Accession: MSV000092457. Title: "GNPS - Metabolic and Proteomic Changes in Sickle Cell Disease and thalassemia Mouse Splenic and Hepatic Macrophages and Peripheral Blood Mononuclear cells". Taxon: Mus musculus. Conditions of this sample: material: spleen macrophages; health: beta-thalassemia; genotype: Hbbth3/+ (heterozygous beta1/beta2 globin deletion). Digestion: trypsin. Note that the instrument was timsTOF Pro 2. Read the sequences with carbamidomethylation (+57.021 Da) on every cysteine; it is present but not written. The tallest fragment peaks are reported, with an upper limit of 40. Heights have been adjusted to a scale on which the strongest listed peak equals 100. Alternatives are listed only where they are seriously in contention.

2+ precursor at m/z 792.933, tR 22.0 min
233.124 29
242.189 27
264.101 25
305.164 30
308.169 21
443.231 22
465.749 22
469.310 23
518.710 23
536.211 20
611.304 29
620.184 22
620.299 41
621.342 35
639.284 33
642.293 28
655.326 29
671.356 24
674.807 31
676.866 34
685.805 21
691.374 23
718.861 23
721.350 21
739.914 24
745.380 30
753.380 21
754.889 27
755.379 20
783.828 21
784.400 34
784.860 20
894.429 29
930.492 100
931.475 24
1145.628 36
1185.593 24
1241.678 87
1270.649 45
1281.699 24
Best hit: KSQPTLPISTIDER
Reliability: 60%
Alternatives: none close
Precursor neutral mass: 1583.851 Da
Matched peaks:
y8 930.492
y11 1241.678
y11++ 621.342
b12 1281.699
y8++ 465.749